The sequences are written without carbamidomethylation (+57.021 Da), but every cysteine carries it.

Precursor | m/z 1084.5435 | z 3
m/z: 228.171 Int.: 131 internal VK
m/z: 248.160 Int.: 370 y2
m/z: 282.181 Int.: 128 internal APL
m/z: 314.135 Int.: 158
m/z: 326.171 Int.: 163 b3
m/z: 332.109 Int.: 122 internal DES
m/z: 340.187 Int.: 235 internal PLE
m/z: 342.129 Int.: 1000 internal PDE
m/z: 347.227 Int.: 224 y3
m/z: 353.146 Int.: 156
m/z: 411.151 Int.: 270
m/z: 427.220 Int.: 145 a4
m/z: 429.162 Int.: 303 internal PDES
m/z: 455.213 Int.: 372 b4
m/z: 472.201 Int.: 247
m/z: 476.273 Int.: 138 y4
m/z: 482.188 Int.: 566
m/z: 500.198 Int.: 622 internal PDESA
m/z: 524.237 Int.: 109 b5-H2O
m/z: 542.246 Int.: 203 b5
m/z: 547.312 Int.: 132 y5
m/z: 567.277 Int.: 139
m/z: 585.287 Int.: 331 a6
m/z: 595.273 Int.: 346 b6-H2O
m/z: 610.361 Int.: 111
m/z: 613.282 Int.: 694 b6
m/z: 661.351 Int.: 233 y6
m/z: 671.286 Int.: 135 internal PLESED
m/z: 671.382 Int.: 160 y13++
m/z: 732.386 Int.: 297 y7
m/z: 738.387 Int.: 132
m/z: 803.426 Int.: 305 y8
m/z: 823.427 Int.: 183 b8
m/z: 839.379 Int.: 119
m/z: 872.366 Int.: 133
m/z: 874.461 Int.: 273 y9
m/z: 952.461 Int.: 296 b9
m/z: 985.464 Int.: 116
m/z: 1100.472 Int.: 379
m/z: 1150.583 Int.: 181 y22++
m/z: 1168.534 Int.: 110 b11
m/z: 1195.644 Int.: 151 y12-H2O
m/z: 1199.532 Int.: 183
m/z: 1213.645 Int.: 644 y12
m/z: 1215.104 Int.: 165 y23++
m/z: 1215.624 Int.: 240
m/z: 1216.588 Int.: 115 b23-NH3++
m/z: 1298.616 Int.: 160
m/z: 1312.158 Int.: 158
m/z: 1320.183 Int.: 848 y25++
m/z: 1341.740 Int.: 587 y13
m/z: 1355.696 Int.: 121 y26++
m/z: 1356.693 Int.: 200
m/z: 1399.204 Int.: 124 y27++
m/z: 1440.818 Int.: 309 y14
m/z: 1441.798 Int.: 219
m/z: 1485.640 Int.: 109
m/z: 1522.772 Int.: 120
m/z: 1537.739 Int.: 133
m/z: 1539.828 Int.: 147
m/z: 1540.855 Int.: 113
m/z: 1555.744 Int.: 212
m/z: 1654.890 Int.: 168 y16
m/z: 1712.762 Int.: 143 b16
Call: IPDESAPLESEDSNLDVVKEPLAAANAEVTK
Confidence: confident, 99%
Other possibilities: none in contention
PTMs: none | Theoretical neutral mass: 3250.6093 Da | Error: -0.2 ppm | Matched intensity: 71% | Bond coverage: 20 of 30 | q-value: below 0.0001 | Neutral mass: 3250.609 Da

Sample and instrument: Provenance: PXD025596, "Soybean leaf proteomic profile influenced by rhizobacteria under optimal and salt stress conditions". Derived from Glycine max. Recorded for this sample: material: leaf; setting: growth chamber, vermiculite; time: 28 days after planting. The peptides come from proteins digested with trypsin. Source instrument: Q Exactive HF.